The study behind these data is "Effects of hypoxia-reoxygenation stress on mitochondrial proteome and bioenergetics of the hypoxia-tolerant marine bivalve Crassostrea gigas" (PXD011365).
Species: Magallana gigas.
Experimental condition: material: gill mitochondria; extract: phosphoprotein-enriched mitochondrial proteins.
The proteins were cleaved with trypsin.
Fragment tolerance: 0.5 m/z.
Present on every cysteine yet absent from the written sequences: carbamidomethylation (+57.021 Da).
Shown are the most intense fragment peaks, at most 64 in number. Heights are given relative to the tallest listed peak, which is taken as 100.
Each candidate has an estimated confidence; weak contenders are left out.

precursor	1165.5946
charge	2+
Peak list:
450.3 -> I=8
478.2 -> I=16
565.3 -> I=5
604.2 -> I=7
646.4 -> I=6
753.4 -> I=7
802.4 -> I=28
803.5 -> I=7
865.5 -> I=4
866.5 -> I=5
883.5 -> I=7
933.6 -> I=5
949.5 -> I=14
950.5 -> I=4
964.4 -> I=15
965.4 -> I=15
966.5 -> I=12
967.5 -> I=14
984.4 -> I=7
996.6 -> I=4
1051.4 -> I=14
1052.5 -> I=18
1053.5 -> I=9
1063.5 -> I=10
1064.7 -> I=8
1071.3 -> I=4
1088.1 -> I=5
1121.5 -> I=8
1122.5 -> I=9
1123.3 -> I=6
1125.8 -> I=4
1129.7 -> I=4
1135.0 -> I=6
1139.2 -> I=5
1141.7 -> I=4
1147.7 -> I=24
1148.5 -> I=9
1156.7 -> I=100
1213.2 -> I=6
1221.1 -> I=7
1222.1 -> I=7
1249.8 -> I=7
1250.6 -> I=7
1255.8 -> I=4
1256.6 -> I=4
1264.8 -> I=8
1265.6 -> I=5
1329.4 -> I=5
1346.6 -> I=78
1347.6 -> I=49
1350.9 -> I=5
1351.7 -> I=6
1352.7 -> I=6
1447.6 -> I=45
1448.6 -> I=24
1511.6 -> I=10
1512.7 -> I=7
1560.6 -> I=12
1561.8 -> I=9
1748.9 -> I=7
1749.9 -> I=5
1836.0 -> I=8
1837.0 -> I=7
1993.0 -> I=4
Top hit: QPIGVSGMITPWNFPNAMITR [0.99]
Modifications: none; Molecular formula: C105H164N28O28S2; Calculated mass: 2329.1711 Da; Precursor mass error: +1.5 ppm; Intensity explained: 63%; Bonds covered: 9 of 20; Measured neutral mass: 2329.175 Da
Interpreted peaks:
1156.7	precursor-H2O 2+
1346.6	y11
1347.6	y11 isotope
1447.6	y12
802.4	y7
1448.6	y12 isotope
478.2	b5-NH3
949.5	y8
967.5	b10-NH3
1560.6	y13
1511.6	b14-NH3
1063.5	y9
1836.0	y16
1748.9	y15
803.5	y7 isotope
1837.0	y16 isotope
1250.6	b12-NH3
984.4	b10
1512.7	b14-NH3 isotope
753.4	b8-NH3
883.5	b9
1749.9	y15 isotope
866.5	b9-NH3
565.3	b6-NH3
996.6	y18 2+
950.5	y8 isotope
865.5	b9-H2O